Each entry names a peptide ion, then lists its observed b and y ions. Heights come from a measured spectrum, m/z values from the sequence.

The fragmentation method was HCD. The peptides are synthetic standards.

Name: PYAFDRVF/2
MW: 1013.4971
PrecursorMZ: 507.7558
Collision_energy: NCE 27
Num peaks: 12
166.086 48 y1
261.123 28 b2
265.155 8 y2
332.160 11 b3
375.682 3 b6^2+
421.256 6 y3
425.216 5 b7^2+
459.229 2 y7^2+
536.283 8 y4
683.351 25 y5
754.388 100 y6
917.452 55 y7

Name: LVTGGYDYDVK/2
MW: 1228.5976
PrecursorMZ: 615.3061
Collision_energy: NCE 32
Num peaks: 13
147.113 10 y1
213.160 50 b2
246.181 23 y2
314.207 5 b3
361.208 11 y3
509.230 5 y9^2+
524.271 18 y4
639.298 11 y5
802.362 8 y6
859.383 20 y7
916.405 35 y8
1017.452 100 y9
1116.521 6 y10

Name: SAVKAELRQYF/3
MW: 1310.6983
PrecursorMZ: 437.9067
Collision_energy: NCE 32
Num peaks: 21
159.076 62 b2
166.086 100 y1
258.145 13 b3
329.150 8 y2
386.240 2 b4
428.256 40 b8^2+
457.208 1 y3
457.277 8 b5
492.285 37 b9^2+
527.788 48 y8^2+
573.817 7 b10^2+
577.322 12 y9^2+
586.320 10 b6
612.840 8 y10^2+
613.309 20 y4
699.404 3 b7
726.393 34 y5
855.436 22 y6
926.473 86 y7
983.563 4 b9
1054.568 12 y8

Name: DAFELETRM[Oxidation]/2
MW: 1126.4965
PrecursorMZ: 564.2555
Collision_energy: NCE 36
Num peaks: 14
166.053 21 y1
187.071 55 b2
322.154 12 y2
333.168 4 y5^2+
334.140 45 b3
423.202 58 y3
463.182 19 b4
471.223 6 y7^2+
552.245 71 y4
576.266 2 b5
665.329 100 y5
794.371 54 y6
941.440 13 y7
962.458 3 b8

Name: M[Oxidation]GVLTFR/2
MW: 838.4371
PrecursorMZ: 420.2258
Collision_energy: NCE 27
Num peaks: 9
175.119 6 y1
205.064 20 b2
268.663 3 y4^2+
304.133 36 b3
322.187 11 y2
423.235 38 y3
536.319 100 y4
635.388 18 y5
692.409 27 y6

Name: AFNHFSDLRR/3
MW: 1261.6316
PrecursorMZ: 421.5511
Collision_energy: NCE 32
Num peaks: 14
175.119 28 y1
219.113 6 b2
222.656 100 y3^2+
323.685 3 y5^2+
397.219 16 y6^2+
444.304 5 y3
465.749 19 y7^2+
470.215 2 b4
522.770 25 y8^2+
596.305 8 y9^2+
617.283 1 b5
646.363 3 y5
793.432 2 y6
819.342 2 b7